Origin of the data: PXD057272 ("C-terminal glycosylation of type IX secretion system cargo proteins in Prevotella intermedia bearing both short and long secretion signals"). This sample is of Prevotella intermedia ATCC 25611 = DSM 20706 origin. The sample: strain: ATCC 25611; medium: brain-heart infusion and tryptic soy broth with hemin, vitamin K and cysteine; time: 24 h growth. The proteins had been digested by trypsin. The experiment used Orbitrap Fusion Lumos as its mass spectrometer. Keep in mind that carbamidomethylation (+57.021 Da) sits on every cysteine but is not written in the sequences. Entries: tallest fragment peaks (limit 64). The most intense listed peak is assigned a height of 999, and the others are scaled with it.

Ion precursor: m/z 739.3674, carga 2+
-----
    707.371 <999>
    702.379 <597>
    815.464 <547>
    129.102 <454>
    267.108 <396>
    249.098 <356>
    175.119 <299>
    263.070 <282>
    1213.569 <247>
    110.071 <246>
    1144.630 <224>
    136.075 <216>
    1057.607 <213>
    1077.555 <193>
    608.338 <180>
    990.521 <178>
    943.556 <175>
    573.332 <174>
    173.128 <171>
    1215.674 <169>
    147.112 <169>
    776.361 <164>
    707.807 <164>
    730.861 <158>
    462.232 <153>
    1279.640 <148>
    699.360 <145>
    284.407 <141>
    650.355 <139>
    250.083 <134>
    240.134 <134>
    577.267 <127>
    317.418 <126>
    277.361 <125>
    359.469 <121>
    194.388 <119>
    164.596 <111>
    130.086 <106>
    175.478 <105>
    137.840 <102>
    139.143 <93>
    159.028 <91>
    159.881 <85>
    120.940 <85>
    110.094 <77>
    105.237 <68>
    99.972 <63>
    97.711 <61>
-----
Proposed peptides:
  DM(+15.99)ASNKIEVEVAR - very high
Mods: oxidation on M2
Theoretical neutral mass: 1476.7242 Da
Error: -2.7 ppm
Bonds covered: 8 of 12
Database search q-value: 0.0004
Species: Prevotella intermedia
Marked peaks: 707.371 parent-CH4SO++, 702.379 y6, 815.464 y7, 175.119 y1, 263.070 b2, 1144.630 y10, 1057.607 y9, 608.338 y11++, 943.556 y8, 573.332 y5, 1215.674 y11, 776.361 b7, 730.861 parent-NH3++